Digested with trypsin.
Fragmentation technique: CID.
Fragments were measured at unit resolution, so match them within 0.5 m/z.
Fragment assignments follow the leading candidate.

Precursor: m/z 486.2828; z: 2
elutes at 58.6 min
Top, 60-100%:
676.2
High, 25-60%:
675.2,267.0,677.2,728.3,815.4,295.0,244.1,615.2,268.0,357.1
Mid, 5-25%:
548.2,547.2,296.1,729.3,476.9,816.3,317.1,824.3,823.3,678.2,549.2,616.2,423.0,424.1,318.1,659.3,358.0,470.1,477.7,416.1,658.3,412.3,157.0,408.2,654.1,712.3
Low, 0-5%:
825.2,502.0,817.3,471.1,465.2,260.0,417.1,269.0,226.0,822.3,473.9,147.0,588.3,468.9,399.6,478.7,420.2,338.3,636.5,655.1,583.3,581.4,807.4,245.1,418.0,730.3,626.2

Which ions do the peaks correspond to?
ion	m/z
y1	147.0
b2	157.0
y2-H2O	226.0
y2	244.1
b3	260.0
y3	357.1
y3 M+1	358.0
y7(2+)	408.2
y4	470.1
y5	583.3
b6	615.2
b6 M+1	616.2
y6	712.3
b7	728.3
b7 M+1	729.3
b8-H2O	807.4
y7	815.4
y7 M+1	816.3

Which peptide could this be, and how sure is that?
GVCELLIPK - near certain, 99%